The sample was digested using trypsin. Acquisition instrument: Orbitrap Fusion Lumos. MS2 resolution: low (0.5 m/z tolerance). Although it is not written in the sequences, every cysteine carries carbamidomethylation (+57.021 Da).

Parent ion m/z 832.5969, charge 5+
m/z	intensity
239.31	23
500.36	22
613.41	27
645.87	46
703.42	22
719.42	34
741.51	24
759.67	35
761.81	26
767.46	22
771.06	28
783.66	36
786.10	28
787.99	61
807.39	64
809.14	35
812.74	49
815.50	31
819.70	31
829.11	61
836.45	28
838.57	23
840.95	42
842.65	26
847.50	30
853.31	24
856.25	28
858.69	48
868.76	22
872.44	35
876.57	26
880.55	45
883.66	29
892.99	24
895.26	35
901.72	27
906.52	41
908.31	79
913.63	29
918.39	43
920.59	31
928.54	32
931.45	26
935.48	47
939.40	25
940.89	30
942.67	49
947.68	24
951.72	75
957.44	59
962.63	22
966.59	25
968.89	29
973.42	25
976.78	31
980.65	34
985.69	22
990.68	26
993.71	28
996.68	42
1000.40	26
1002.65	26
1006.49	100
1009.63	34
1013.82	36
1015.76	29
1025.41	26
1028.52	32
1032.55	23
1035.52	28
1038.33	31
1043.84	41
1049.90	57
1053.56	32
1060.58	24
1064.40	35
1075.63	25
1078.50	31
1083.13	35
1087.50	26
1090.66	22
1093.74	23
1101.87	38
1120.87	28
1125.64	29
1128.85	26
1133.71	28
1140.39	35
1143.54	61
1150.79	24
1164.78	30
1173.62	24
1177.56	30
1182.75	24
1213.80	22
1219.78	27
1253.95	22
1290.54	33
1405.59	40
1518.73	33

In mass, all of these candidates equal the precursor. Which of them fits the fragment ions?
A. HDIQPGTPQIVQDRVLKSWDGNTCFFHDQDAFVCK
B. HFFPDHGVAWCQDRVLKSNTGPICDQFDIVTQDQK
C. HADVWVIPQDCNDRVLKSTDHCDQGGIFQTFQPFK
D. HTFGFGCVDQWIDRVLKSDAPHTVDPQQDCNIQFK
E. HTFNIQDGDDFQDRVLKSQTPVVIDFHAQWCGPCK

Candidate E.

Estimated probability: 0.99
Ion assignments:
* 239.31 = b2
* 500.36 = b4
* 613.41 = b5
* 645.87 = b11(2+) or y10(2+)
* 703.42 = y11(2+)
* 741.51 = b6
* 767.46 = b13(2+)
* 807.39 = y6
* 829.11 = precursor-18(5+)
* 935.48 = y7
* 951.72 = b16(2+)
* 957.44 = y24(3+) or b25(3+)
* 1006.49 = y8
* 1015.76 = b17(2+)
* 1028.52 = b9
* 1075.63 = b28(3+)
* 1083.13 = y27(3+)
* 1140.39 = y29(3+)
* 1143.54 = y9 or b10
* 1173.62 = b20(2+)
* 1290.54 = b11 or y10
* 1405.59 = y11
* 1518.73 = y12